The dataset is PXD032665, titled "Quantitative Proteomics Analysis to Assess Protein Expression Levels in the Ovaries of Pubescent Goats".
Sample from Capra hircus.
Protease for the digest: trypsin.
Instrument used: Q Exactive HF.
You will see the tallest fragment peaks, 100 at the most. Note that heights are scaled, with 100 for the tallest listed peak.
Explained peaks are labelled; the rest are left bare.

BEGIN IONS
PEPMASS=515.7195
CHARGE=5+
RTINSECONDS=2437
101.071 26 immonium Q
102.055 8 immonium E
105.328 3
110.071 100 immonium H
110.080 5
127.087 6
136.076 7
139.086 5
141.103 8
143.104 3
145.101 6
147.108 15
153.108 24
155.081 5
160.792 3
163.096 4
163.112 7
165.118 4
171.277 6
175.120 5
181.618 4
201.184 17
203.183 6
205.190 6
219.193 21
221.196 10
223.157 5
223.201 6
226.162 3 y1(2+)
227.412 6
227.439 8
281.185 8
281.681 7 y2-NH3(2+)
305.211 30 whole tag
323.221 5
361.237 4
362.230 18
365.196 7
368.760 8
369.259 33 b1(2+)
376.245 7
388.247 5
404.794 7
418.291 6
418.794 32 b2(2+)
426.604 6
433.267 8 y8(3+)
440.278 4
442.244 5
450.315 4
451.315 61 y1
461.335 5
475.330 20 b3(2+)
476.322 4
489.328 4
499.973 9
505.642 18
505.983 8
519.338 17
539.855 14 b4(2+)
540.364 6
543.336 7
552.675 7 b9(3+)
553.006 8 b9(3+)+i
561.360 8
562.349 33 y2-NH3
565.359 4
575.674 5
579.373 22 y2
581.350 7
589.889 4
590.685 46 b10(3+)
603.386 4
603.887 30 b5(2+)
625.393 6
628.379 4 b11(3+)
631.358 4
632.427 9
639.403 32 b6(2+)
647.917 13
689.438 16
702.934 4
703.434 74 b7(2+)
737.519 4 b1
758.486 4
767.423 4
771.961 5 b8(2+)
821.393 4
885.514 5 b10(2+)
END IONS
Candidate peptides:
- [iTRAQ8plex]-K[iTRAQ8plex]VIEQAQHINLLQK[iTRAQ8plex] - 0.99
Modified residues: an iTRAQ 8-plex tag on the N-terminus, an iTRAQ 8-plex tag on K1 and an iTRAQ 8-plex tag on K14; Elemental formula: C95[13C]21H200N31[15N]3O30; Precursor mass error: -6.7 ppm; Share of listed intensity explained: 57%; Precursor neutral mass: 2573.561 Da; Residues the ladder does not order: none